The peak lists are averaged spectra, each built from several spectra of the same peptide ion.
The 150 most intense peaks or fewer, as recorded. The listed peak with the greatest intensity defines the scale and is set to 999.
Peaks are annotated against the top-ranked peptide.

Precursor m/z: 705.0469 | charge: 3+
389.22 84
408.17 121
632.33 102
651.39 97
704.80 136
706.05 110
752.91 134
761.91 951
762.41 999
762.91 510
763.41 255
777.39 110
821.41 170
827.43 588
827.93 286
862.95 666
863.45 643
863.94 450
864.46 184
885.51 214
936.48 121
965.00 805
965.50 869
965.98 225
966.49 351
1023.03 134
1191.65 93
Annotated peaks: 389.22 b4, 752.91 y14-H2O^2+, 761.91 y14^2+, 762.41 y14^2+ iso1, 762.91 y14^2+ iso2, 763.41 y14^2+ iso3, 827.43 y15^2+, 827.93 y15^2+ iso1, 862.95 y16^2+, 863.45 y16^2+ iso1, 863.94 y16^2+ iso2, 864.46 y16^2+ iso3, 936.48 y17^2+, 965.00 y18^2+, 965.50 y18^2+ iso1, 965.98 y18^2+ iso2, 966.49 y18^2+ iso3
Candidate peptides:
  ALGFAMPSFAHVSLILAPDR, 90%
Modified residues: none
Formula: C98H153N25O25S
Backbone bonds with an ion: 5 of 19
Stretches of unproven order: A1-L2, P7-R20

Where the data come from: The material is from Zea mays. Fragmented by CID.